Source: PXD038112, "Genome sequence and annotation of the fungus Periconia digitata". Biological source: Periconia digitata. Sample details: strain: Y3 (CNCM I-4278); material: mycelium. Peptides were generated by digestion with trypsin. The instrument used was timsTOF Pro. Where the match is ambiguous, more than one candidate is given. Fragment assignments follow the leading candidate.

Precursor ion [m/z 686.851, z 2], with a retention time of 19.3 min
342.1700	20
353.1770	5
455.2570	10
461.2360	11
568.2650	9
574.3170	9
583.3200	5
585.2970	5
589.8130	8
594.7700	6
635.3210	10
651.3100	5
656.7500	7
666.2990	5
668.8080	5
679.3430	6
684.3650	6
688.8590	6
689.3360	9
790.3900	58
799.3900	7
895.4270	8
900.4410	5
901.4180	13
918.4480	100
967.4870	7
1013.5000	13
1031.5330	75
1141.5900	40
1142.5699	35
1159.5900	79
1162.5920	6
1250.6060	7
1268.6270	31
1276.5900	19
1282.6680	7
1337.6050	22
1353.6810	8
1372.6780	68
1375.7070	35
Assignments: y8 (918.4480) | y10 (1159.5900) | y9 (1031.5330) | y7 (790.3900) | y10-H2O (1141.5900) | y10-NH3 (1142.5699) | y8-NH3 (901.4180) | y4 (461.2360) | b4 (455.2570) | y5 (574.3170) | b7 (799.3900) | b6 (684.3650) | y8-H2O (900.4410) | b5 (583.3200)
Interpretation: NVQLQTDLANEK, near certain, 99%
Mods: none
Calculated mass: 1371.6994 Da
Share of listed intensity explained: 57%
Protein: Anucleate primary sterigmata protein B (PDIGIT_LOCUS12093, A0A9W4UML6)
Location: 512-523
Organism: Periconia digitata
Measured neutral mass: 1371.687 Da
Residues the ladder does not order: N1-V2, A9-K12